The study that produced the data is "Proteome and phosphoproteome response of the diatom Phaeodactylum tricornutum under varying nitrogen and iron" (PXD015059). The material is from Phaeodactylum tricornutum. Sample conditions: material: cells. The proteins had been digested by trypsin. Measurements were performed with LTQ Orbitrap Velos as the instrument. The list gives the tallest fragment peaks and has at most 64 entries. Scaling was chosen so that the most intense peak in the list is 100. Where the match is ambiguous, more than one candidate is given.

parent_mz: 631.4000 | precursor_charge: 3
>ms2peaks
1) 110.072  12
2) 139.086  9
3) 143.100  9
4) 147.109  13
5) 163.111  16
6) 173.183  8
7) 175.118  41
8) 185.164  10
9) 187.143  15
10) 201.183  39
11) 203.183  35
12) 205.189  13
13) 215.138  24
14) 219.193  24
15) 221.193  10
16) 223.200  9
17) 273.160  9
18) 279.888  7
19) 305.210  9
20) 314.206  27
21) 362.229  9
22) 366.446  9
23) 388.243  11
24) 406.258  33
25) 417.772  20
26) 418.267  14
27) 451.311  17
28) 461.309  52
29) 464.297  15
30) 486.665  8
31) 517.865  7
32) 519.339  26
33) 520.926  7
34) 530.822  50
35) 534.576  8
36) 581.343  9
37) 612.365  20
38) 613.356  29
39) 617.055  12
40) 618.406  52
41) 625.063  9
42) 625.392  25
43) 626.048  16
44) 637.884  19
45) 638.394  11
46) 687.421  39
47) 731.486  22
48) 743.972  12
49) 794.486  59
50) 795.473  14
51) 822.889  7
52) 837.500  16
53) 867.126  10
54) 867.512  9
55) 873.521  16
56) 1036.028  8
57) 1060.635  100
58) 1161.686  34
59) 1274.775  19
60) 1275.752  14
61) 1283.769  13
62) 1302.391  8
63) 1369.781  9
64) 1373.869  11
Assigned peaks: 175.118 (y1), 187.143 (internal LT-CO), 215.138 (internal LT), 305.210 (cleaved tag), 314.206 (internal VLT), 406.258 (b1), 417.772 (y4++), 519.339 (b2), 530.822 (y6++), 581.343 (y7++), 618.406 (b3), 625.392 (precursor-H2O+++), 637.884 (y8++), 687.421 (y9++), 731.486 (b4), 743.972 (y10++), 1060.635 (y6), 1161.686 (y7), 1274.775 (y8), 1373.869 (y9)
Call: (itraq8)-TIVLTPEQVK(itraq8)R
ID confidence: firm, 99%
Calculated monoisotopic mass: 1891.1716 Da; Error: +3.5 ppm; Matched intensity: 47%; Bonds covered: 7 of 10; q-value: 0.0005; Protein match: Photosystem II extrinsic protein V (psbV, A0T0C6); Residues: 44-54; Order not fixed by the main ion series: P6-E7, Q8-K10